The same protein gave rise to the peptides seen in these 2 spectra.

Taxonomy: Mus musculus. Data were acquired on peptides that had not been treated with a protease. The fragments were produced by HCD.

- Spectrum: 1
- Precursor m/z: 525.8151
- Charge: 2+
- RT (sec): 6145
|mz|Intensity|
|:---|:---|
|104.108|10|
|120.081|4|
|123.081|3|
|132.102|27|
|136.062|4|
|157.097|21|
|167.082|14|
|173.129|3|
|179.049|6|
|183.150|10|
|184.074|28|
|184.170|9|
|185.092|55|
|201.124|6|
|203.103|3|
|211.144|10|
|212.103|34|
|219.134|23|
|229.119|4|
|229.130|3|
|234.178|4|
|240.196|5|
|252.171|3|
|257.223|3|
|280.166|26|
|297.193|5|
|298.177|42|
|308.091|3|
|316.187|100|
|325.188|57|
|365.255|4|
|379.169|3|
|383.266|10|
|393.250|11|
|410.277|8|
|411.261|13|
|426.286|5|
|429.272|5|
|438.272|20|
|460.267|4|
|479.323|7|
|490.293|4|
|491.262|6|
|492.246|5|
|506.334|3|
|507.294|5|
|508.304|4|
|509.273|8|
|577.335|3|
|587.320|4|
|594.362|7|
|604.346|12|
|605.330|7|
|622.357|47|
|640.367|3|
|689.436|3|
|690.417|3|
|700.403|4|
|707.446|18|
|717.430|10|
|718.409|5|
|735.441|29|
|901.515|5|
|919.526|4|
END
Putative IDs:
#1 LPSLPNLPSL [strong]
Ions assigned:
132.102: y(1)
219.134: y(2)
316.187: y(3)
429.272: y(4)
640.367: y(6)
211.144: b(2)
298.177: b(3)
411.261: b(4)
622.357: b(6)
735.441: b(7)
919.526: b(9)
201.124: y(2)-H2O
280.166: b(3)-H2O
393.250: b(4)-H2O
604.346: b(6)-H2O
605.330: b(6)-NH3
717.430: b(7)-H2O
718.409: b(7)-NH3
901.515: b(9)-H2O
183.150: a(2)
383.266: a(4)
594.362: a(6)
707.446: a(7)
157.097: internal PS-CO
167.082: internal PS-H2O
185.092: internal PS
212.103: internal PN
325.188: internal LPN
438.272: internal LPNL
509.273: internal PSLPN

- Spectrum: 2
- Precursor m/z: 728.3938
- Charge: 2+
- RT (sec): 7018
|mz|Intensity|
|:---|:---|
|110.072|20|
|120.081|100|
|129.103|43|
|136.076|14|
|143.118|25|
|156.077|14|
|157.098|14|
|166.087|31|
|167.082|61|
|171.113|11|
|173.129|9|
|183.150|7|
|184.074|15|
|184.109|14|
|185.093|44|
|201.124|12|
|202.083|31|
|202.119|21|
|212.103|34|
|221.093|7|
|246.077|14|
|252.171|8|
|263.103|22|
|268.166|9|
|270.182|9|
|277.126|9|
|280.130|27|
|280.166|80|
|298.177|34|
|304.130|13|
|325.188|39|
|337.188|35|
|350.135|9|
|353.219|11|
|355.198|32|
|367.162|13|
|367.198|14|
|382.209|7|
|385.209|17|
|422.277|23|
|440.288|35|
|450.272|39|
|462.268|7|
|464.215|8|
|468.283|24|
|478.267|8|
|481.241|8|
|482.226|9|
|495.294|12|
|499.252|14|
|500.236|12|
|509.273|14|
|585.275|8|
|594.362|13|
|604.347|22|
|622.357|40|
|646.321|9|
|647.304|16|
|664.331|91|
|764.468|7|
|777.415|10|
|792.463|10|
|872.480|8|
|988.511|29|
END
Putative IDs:
#1 GLPSLPNLPSLSNF [very strong]
Ions assigned:
166.087: y(1)
280.130: y(2)
367.162: y(3)
664.331: y(6)
777.415: y(7)
988.511: y(9)
171.113: b(2)
268.166: b(3)
355.198: b(4)
468.283: b(5)
792.463: b(8)
263.103: y(2)-NH3
350.135: y(3)-NH3
646.321: y(6)-H2O
647.304: y(6)-NH3
337.188: b(4)-H2O
450.272: b(5)-H2O
143.118: a(2)
440.288: a(5)
764.468: a(8)
280.166: internal LPS-H2O
298.177: internal LPS
325.188: internal LPN
385.209: internal PSLS
499.252: internal PSLSN
509.273: internal PSLPN
622.357: internal PSLPNL
120.081: immonium F

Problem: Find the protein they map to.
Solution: Golgi reassembly-stacking protein 2 (Gorasp2, Q99JX3).

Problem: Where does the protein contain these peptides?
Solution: GLPSLPNLPSLSNF (311-324), LPSLPNLPSL (312-321).

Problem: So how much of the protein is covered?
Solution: covered=14; length=451 residues; coverage=3%